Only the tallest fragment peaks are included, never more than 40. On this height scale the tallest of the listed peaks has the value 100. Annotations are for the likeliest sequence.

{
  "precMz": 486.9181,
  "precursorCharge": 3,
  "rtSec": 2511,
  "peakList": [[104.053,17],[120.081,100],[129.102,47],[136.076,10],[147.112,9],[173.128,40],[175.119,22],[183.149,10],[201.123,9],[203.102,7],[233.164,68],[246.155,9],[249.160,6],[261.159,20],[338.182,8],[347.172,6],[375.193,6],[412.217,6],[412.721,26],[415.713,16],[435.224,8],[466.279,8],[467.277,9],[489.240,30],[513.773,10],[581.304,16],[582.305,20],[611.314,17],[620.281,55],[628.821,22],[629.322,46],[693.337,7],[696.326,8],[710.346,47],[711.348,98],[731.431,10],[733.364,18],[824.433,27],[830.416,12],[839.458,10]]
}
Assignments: y1 = 175.119, y2 = 246.155, y3 = 375.193, y4 = 489.240, y5 = 620.281, y6 = 733.364, y7 = 830.416, y7++ = 415.713, b7 = 629.322, b9 = 839.458, b7-H2O = 611.314, imm M = 104.053
Leading candidate: AKAEAASPLMNEAR (0.99)
Modifications: none
Chemical formula: C60H103N19O21S
Theoretical neutral mass: 1457.7297 Da
Precursor mass error: +1.9 ppm
Cleavages seen: 7 of 13
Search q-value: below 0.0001
From protein: Arginine--tRNA ligase (argS, A0A6N2UXY6)
Observed mass: 1457.732 Da
Stretches of unproven order: A1-S7

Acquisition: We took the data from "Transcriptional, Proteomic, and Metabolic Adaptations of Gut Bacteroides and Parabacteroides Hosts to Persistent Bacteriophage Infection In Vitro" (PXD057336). enzyme=trypsin. Instrument: Orbitrap Exploris 480, HCD.